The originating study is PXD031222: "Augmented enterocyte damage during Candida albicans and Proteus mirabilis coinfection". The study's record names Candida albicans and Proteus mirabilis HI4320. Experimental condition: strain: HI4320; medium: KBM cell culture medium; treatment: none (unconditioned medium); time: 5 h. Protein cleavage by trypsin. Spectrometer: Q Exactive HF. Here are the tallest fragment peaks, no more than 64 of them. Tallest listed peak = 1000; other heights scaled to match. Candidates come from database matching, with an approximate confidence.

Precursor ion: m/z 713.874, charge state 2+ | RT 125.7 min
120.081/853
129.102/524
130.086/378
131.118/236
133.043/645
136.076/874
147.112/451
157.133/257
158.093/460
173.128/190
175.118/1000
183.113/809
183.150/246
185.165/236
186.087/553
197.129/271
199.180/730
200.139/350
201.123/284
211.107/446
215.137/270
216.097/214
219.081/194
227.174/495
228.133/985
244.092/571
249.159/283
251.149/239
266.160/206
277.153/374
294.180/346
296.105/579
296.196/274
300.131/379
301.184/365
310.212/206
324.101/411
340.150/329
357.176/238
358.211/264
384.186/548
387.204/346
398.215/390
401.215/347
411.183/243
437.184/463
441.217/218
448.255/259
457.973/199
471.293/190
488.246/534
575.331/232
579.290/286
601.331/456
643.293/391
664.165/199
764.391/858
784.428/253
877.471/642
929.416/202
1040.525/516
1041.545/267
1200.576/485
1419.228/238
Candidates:
  ILC(+57.02)YLYLSPER: 99%
PTMs: carbamidomethylation on C3
Chemical formula: C66H103N15O18S
Theoretical neutral mass: 1425.7326 Da
Share of listed intensity explained: 36%
Backbone bonds with an ion: 8 of 10
Source protein: Chromosome partition protein MukE (mukE, B4ET38)
Taxon: Proteus mirabilis
Neutral mass: 1425.733 Da
Order taken from the database: P9-E10
Marked peaks:
  175.12 y1
  136.08 immonium Y
  764.39 y6
  199.18 a2
  133.04 immonium C(cam)
  877.47 y7
  384.19 y3-NH3
  488.25 y4
  1040.53 y8
  227.17 b2
  1200.58 y9
  437.18 internal LC(+57.02)Y
  158.09 y1-NH3
  601.33 y5
  401.22 y3
  387.20 b3